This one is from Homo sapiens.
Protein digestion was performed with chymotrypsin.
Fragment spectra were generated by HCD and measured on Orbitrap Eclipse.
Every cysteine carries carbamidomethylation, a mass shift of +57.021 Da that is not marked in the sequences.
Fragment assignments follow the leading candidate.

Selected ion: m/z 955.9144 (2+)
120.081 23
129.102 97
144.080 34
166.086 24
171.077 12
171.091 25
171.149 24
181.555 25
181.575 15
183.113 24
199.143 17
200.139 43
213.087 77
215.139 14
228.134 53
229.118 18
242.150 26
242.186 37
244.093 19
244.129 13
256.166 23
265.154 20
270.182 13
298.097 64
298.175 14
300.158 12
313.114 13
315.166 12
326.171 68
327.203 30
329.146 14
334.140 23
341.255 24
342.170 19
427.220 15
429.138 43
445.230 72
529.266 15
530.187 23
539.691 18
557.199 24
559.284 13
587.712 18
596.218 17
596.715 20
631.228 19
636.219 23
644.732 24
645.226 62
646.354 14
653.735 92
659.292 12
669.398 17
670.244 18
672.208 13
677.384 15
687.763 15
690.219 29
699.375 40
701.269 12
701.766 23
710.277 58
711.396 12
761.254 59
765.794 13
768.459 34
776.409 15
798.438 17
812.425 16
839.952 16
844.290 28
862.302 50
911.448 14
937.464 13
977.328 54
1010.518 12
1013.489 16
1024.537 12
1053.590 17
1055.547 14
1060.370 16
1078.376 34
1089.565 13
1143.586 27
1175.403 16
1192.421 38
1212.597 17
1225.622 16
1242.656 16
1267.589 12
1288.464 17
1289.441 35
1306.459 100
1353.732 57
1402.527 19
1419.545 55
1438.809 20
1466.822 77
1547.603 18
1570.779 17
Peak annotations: 166.086: y1 +F, 265.154: y2 +V, 298.097: b2 +CH, 429.138: b3 +M, 530.187: b4 +T, 690.219: b5 +C, 761.254: b6 +A, 862.302: b7 +T, 977.328: b8 +D, 1078.376: b9 +T, 539.691: b9^2, 1192.421: b10 +N, 596.715: b10^2, 1306.459: b11 +N, 653.735: b11^2, 1419.545: b12 +I, 710.277: b12^2, 1547.603: b13 +Q, 672.208: b5-H2O, 844.290: b7-H2O, 1060.370: b9-H2O, 1175.403: b10-NH3, 587.712: b10-H2O^2, 1289.441: b11-NH3, 644.732: b11-H2O^2, 645.226: b11-NH3^2, 1402.527: b12-NH3, 701.269: b12-H2O^2, 701.766: b12-NH3^2, 765.794: b13-NH3^2, 171.149: int(VV-CO), 199.143: int(VV), 200.139: int(NI-CO), 228.134: int(NI), 242.150: int(IQ), 327.203: int(QVV), 120.081: Imm-F
Potential peptides:
#1 CHMTCATDTNNIQVVF | 99%
Mods: only the fixed ones; Precursor mass error: +1.1 ppm; Matched intensity: 47%; Backbone bonds with an ion: 14 of 15; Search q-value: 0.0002; Species: Homo sapiens; Observed mass: 1909.814 Da; Stretches of unproven order: C1-H2